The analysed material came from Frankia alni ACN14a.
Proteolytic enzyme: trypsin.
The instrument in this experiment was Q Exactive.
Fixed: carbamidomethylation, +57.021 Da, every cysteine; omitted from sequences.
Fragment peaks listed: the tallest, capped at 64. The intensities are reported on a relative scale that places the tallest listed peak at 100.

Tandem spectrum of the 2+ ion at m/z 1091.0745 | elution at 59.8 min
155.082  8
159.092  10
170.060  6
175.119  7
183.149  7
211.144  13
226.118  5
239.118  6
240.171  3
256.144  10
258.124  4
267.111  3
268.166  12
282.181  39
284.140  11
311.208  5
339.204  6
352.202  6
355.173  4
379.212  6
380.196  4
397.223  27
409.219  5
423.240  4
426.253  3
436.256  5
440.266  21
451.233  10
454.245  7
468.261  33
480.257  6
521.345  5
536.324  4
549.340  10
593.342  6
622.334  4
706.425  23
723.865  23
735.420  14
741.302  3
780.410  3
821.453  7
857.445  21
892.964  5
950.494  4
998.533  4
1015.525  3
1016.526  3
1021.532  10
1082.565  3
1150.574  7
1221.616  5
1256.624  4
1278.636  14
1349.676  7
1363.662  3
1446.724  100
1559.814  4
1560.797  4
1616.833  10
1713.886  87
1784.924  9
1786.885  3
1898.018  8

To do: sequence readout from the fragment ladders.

With m/z 1091.0745 and charge 2+, the precursor has a neutral mass of 2180.134 Da.

y series, reading in from the C-terminus, initial value water plus a proton (19.018):
y1 175.119: +156.101 = R
y3 409.219: +234.100 = possibly A + Y, or F + S, or H + P
y4 480.257: +71.038 = A
y5 593.342: +113.085 = L/I
y6 706.425: +113.083 = L/I
y7 821.453: +115.028 = D
y8 950.494: +129.041 = E
y9 1021.532: +71.038 = A
y10 1150.574: +129.042 = E
y11 1221.616: +71.042 = A
y12 1278.636: +57.020 = G
y13 1349.676: +71.040 = A
y14 1446.724: +97.048 = P
y15 1559.814: +113.090 = L/I
y16 1616.833: +57.019 = G
y17 1713.886: +97.053 = P
y18 1784.924: +71.038 = A
y19 1898.018: +113.094 = L/I
Difference between MH+ and the last y ion: 283.12 = possibly P + W

b series read N-terminus first; origin at a proton (1.007):
b2 284.140: +283.133 = possibly P + W
b3 397.223: +113.083 = L/I
b4 468.261: +71.038 = A
b6 622.334: +154.073 = possibly G + P
b7 735.420: +113.086 = L/I

These singly charged ions give only part of the sequence: {283.133}LAPGLPAGAEAEDLLA{234.100}R. L stands for leucine or isoleucine, which have the same mass.

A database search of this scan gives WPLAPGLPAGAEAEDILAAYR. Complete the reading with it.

283.133 Da is WP, whose residues add up to 283.132.
234.100 Da is AY, whose residues add up to 234.100.
Whole peptide: calculated 2180.127 Da, measured 2180.134.

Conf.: 99%
Annotation: 175.119: y1, 409.219: y3, 480.257: y4, 593.342: y5, 706.425: y6, 821.453: y7, 950.494: y8, 1021.532: y9, 1150.574: y10, 1221.616: y11, 1278.636: y12, 1349.676: y13, 1446.724: y14, 723.865: y14^2, 1559.814: y15, 780.410: y15^2, 1616.833: y16, 1713.886: y17, 857.445: y17^2, 1784.924: y18, 892.964: y18^2, 1898.018: y19, 284.140: b2, 397.223: b3, 468.261: b4, 622.334: b6, 735.420: b7, 379.212: b3-H2O, 256.144: a2, 440.266: a4, 1082.565: prec-NH3^2, 155.082: int. PG, 183.149: int. PL-CO, 211.144: int. PL, 226.118: int. APG, 268.166: int. PGL, 282.181: int. PLA, 339.204: int. LAPG, 436.256: int. PLAPG, 549.340: int. PLAPGL, 159.092: imm(W)